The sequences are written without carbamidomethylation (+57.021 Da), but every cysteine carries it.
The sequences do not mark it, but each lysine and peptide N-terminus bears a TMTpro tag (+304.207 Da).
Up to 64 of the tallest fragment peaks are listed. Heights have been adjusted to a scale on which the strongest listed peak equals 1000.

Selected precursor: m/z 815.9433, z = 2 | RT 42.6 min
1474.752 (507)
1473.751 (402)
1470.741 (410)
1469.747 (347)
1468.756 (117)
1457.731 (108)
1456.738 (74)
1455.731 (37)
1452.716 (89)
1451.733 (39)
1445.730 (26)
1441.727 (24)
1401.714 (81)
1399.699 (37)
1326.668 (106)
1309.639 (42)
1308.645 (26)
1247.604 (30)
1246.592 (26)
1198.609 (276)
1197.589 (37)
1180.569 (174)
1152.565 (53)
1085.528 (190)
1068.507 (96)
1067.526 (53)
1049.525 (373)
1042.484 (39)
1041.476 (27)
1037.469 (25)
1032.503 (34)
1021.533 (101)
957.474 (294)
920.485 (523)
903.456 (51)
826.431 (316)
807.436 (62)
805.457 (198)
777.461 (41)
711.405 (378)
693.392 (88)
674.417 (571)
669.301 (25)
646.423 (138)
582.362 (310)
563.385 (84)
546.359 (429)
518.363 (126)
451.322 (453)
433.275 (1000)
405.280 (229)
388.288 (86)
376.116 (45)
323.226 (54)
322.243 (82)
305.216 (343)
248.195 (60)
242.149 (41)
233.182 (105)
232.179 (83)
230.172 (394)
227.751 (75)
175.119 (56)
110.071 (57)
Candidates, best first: {"QLQMDEMK": 0.99}
Modifications: only the fixed ones
Formula: C57[13C]14H121N13[15N]4O21S2
Intensity explained: 64%
Protein match: Optineurin (OPTN, Q96CV9)
Taxon: Homo sapiens
Precursor neutral mass: 1629.872 Da
Fragment assignments: internal-LQ = 242.149 | cleaved tag = 305.216 | internal-MDE = 376.116 | a1 = 405.280 | b1 = 433.275 | y1 = 451.322 | a2 = 518.363 | b2 = 546.359 | y2 = 582.362 | a3 = 646.423 | b3 = 674.417 | y3-18 = 693.392 | y3 = 711.405 | a4 = 777.461 | b4 = 805.457 | precursor-17(2+) = 807.436 | y4 = 826.431 | b5-17 = 903.456 | b5 = 920.485 | y5 = 957.474 | a6 = 1021.533 | b6-17 = 1032.503 | b6 = 1049.525 | y6-18 = 1067.526 | y6-17 = 1068.507 | y6 = 1085.528 | b7 = 1180.569 | y7 = 1198.609

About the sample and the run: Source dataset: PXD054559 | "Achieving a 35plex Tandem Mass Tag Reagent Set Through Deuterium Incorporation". The sample was obtained from Homo sapiens. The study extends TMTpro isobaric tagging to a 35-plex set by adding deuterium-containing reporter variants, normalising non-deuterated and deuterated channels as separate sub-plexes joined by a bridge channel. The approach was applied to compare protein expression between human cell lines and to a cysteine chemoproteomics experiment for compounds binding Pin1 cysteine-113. Sample details: material: cells. The digestion used trypsin. Frag. method: HCD.